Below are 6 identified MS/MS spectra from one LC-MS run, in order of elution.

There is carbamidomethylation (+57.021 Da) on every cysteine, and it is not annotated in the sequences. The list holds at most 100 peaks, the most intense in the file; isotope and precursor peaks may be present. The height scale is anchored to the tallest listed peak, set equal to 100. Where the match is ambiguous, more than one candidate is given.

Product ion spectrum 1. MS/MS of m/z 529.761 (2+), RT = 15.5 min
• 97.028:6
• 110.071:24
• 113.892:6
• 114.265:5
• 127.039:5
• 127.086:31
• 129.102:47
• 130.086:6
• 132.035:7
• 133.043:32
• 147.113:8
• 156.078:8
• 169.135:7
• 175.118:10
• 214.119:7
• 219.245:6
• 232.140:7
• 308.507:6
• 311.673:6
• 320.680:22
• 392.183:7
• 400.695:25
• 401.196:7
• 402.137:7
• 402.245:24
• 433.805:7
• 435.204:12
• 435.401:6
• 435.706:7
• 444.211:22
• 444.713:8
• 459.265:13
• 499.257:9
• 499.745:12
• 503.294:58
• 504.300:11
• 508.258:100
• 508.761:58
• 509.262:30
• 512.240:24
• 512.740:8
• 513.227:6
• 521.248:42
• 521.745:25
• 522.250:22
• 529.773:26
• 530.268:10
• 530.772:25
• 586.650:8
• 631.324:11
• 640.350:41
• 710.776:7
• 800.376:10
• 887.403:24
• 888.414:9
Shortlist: {"(carb)-KSCHTGLGR": "firm"}
Assignments:
y5	503.29
p-NH3^2+	521.25
y6	640.35
immonium C(cam)	133.04
y7^2+	400.70
p-NH3^2+ M+1	521.75
y8	887.40
immonium H	110.07
y4	402.25
p-NH3^2+ M+2	522.25
y8^2+	444.21
y6^2+	320.68
y8-H2O^2+	435.20
y5 M+1	504.30
y7	800.38
y1	175.12
y8 M+1	888.41
y8^2+ M+1	444.71
y8-H2O^2+ M+1	435.71
y2	232.14
y7^2+ M+1	401.20
y7-NH3^2+	392.18
y6-H2O^2+	311.67

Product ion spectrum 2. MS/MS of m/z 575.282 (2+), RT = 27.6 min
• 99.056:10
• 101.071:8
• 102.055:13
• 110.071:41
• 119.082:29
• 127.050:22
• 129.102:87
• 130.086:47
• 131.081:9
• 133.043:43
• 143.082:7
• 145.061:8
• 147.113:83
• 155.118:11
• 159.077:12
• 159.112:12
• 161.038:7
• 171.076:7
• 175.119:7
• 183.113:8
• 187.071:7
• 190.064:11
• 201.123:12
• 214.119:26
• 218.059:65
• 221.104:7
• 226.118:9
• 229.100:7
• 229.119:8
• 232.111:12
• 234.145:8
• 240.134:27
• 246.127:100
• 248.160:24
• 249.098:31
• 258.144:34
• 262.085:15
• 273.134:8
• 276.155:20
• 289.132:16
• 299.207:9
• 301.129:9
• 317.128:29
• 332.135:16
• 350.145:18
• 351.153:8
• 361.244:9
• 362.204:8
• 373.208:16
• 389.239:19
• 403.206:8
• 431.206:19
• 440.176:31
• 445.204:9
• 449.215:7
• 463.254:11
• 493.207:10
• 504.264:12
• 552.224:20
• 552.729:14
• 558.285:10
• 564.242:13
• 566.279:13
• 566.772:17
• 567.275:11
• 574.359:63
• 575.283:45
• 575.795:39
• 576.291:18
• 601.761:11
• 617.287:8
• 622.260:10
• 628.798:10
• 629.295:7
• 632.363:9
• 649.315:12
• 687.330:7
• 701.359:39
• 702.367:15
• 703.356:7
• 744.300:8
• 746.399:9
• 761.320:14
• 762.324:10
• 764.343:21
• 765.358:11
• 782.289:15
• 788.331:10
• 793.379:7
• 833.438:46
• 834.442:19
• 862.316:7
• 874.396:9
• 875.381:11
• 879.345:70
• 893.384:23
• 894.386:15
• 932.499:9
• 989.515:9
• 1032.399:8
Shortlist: {"CGVSNKDIEK": "firm"}
Assignments:
y1-H2O	129.10
y1	147.11
b2	218.06
y1-NH3	130.09
y7	833.44
p^2+	575.28
a1	133.04
y2-H2O	258.14
b3	317.13
y2	276.16
y3	389.24
y7 M+1	834.44
p-NH3^2+	566.77
a3	289.13
b7	761.32
immonium E	102.06
p-H2O^2+	566.28
y4	504.26
p-NH3^2+ M+1	567.28
a2	190.06
b7 M+1	762.32
y6	746.40
y8	932.50
SNKD internal	445.20
b8	874.40
y5	632.36
y9	989.52
b7-NH3	744.30

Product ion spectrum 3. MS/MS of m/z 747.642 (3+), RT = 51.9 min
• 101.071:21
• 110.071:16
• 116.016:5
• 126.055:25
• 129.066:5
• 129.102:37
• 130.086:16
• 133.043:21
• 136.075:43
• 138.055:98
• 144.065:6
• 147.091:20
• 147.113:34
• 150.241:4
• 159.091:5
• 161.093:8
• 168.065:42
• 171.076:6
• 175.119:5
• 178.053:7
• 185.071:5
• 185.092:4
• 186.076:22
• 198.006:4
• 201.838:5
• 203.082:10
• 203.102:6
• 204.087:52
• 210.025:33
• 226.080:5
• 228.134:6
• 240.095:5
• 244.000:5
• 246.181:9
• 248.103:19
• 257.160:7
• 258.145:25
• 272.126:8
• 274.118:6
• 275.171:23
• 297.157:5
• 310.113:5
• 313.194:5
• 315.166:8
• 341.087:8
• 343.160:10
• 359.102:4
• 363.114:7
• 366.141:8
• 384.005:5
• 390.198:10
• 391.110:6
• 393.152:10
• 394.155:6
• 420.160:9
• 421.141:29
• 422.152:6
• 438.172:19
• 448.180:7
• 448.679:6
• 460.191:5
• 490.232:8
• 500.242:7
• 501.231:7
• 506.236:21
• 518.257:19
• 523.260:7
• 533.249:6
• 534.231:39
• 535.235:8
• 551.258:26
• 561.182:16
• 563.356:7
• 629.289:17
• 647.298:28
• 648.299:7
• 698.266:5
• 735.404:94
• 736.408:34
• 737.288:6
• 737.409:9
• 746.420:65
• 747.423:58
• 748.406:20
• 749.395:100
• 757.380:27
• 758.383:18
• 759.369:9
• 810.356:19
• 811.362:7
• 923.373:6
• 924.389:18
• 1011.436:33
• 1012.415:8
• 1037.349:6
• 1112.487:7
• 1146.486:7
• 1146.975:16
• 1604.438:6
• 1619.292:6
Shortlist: {"(carb)-Q(deam)DGHLWCSTTSNYEQDQK": "good"}
Assignments:
immonium Y	136.08
y1-H2O	129.10
y1	147.11
y8	1011.44
y5	647.30
y2-NH3	258.15
y2	275.17
immonium C(cam)	133.04
immonium Q	101.07
y6	810.36
y4	518.26
y5-H2O	629.29
immonium H	110.07
y1-NH3	130.09
y3	390.20
y4-NH3	501.23
y5 M+1	648.30
y9	1112.49
y2-H2O	257.16
y4-H2O	500.24
y6 M+1	811.36
DGH internal	310.11
immonium W	159.09

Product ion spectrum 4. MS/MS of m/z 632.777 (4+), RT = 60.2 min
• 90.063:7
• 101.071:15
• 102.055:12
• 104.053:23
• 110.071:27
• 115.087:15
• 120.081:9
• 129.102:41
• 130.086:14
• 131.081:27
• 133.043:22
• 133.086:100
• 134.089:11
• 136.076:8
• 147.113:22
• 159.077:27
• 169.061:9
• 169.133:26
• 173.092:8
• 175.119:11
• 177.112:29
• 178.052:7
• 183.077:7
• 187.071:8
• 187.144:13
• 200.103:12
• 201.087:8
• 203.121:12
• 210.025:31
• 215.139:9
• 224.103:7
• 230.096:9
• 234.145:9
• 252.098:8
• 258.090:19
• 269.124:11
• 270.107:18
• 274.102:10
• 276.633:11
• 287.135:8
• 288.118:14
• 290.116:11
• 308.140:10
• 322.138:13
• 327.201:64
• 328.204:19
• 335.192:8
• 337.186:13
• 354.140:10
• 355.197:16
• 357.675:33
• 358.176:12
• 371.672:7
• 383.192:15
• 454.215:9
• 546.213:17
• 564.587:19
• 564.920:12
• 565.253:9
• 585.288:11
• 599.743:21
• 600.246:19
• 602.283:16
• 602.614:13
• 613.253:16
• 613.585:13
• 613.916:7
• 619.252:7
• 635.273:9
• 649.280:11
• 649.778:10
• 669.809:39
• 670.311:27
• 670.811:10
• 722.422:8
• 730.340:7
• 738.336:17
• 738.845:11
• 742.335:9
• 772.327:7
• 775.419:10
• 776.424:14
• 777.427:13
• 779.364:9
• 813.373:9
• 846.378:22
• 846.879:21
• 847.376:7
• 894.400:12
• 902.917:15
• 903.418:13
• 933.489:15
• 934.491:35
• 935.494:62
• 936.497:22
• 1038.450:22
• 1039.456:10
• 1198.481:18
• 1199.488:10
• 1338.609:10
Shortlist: {"CKPCPVAQSAMVCGSDGHSYTSK isolated at M+1": "good"}
Assignments:
y1-H2O	129.10
immonium H	110.07
immonium M	104.05
a1	133.04
y1	147.11
y10	1038.45
y11^2+	599.74
y11^2+ M+1	600.25
y11	1198.48
b4	546.21
immonium Q	101.07
y1-NH3	130.09
b5^2+	322.14
y8	894.40
y5	585.29
SAM internal	290.12
AQS-H2O internal	269.12
y12^2+	649.28
y10 M+1	1039.46
y12^2+ M+1	649.78
y11 M+1	1199.49
y2	234.15
b6	742.34
y7	779.36
PCPV internal	454.22
b7	813.37
AQS internal	287.14
immonium Y	136.08
y3	335.19
b6^2+	371.67

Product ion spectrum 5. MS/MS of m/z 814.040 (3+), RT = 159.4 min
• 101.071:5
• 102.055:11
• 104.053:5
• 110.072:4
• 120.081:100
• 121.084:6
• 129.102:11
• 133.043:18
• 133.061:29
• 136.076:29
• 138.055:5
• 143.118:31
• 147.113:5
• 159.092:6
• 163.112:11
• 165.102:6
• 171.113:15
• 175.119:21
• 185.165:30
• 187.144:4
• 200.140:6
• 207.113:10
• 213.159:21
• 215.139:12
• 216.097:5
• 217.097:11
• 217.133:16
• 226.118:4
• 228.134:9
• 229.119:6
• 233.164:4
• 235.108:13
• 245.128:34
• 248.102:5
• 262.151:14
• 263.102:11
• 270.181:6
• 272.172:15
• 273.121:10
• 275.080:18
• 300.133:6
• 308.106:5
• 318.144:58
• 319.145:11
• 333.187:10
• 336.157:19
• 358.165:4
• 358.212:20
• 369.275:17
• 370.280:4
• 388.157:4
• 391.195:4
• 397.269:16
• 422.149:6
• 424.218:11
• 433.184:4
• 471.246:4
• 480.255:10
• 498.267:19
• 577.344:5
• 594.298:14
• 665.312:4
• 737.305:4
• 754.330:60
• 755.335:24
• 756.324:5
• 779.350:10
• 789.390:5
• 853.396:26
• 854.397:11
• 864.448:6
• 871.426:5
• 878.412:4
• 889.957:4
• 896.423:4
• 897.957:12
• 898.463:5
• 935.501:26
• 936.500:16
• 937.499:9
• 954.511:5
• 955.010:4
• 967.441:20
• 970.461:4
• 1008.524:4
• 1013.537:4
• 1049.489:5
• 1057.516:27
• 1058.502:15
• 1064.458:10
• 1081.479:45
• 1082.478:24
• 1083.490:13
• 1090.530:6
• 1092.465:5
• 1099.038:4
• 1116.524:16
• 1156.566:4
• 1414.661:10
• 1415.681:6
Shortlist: {"FSTMPFLFCNINNVCNFASR isolated at M+1": "good"}
Assignments:
immonium F	120.08
y6	754.33
b3-H2O	318.14
y9	1081.48
PF internal	245.13
y7	853.40
y6 M+1	755.34
y9 M+1	1082.48
y1	175.12
y8	967.44
PFL internal	358.21
b3	336.16
CN internal	275.08
immonium C(cam)	133.04
PF-CO internal	217.13
y2	262.15
y5	594.30
y9 M+2	1083.49
b2	235.11
b2-H2O	217.10
b3-H2O M+1	319.15
y7 M+1	854.40
a2	207.11
y4	480.26
PFLFCN internal	779.35
y3	333.19
y9-NH3	1064.46
NI internal	228.13
immonium F M+1	121.08
NI-CO internal	200.14
FCN internal	422.15
immonium M	104.05
FC internal	308.11
PFLFC internal	665.31
y6-NH3	737.31

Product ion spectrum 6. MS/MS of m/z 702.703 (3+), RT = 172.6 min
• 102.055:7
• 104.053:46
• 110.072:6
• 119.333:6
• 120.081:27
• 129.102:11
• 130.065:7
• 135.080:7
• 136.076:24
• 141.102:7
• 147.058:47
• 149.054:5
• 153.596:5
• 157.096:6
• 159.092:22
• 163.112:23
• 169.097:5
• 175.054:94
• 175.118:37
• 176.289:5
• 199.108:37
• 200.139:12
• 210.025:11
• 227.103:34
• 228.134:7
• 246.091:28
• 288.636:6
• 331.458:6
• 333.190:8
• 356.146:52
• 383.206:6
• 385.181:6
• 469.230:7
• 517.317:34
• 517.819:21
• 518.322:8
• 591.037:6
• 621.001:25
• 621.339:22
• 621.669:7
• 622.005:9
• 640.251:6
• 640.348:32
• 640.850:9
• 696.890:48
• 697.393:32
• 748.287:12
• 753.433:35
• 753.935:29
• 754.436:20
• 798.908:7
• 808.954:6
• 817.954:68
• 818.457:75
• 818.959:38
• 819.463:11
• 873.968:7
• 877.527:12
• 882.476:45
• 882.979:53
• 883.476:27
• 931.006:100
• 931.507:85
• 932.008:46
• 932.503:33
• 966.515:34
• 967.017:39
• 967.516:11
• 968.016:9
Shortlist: {"(carb)-MAPEEIIMDRPFLFVVR": "firm"}
Assignments:
y15^2+	931.01
b1	175.05
y15^2+ M+1	931.51
y13^2+ M+1	818.46
y13^2+	817.95
y14^2+ M+1	882.98
PEE internal	356.15
y11^2+	696.89
a1	147.06
immonium M	104.05
y15^2+ M+2	932.01
y14^2+	882.48
y16^2+ M+1	967.02
y13^2+ M+2	818.96
y1	175.12
PE-CO internal	199.11
y12^2+	753.43
y16^2+	966.52
PE internal	227.10
y8^2+	517.32
y15^2+ M+3	932.50
y11^2+ M+1	697.39
y10^2+	640.35
y12^2+ M+1	753.94
b2	246.09
immonium F	120.08
y14^2+ M+2	883.48
y15^3+	621.00
y15^3+ M+1	621.34
y8^2+ M+1	517.82
y12^2+ M+2	754.44
y7	877.53
y16^2+ M+2	967.52
y13^2+ M+3	819.46
y15^3+ M+3	622.01
y10^2+ M+1	640.85
y16^2+ M+3	968.02
y8^2+ M+2	518.32
y14-NH3^2+	873.97
y15^3+ M+2	621.67
immonium E	102.06
PEEI internal	469.23
AP-CO internal	141.10
y13-H2O^2+	808.95
AP internal	169.10

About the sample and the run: The origin of the sample is Homo sapiens. Digestion: trypsin. The peptide ions were fragmented by HCD.